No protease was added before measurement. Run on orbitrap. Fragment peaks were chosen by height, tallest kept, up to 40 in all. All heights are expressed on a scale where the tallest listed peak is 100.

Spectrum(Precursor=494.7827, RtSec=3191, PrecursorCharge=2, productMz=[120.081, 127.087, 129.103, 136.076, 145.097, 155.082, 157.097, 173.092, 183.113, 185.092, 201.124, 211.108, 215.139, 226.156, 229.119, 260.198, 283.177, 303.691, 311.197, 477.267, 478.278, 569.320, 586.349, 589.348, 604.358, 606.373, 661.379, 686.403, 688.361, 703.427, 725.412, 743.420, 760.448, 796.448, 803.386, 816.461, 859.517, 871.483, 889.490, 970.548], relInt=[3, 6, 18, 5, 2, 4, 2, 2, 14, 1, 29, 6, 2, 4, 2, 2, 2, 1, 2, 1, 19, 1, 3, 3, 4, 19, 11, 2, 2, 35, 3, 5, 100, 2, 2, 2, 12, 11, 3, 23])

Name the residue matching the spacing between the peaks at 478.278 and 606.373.
The residue mass of lysine (K) is 128.095, which matches the gap of 128.095.

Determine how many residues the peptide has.
Residue count: 9.

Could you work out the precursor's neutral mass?
Evaluating 2 × (m/z − 1.00728) gives 987.551 Da.

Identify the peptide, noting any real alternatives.
EVGPKFRGV
Estimated confidence: confident, 99%

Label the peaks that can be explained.
760.448 y(7) | 703.427 y(6) | 201.124 a(2) | 478.278 y(4) | 606.373 y(5) | 859.517 y(8) | 871.483 b(8) | 127.087 internal GP-CO | 211.108 b(2)-H2O | 743.420 y(7)-NH3 | 155.082 internal GP | 226.156 internal PK | 120.081 Imm-F | 586.349 internal PKFRG | 589.348 y(5)-NH3 | 229.119 b(2) | 283.177 internal GPK | 796.448 b(7)-H2O | 157.097 y(2)-H2O | 686.403 y(6)-NH3 | 303.691 y(5)++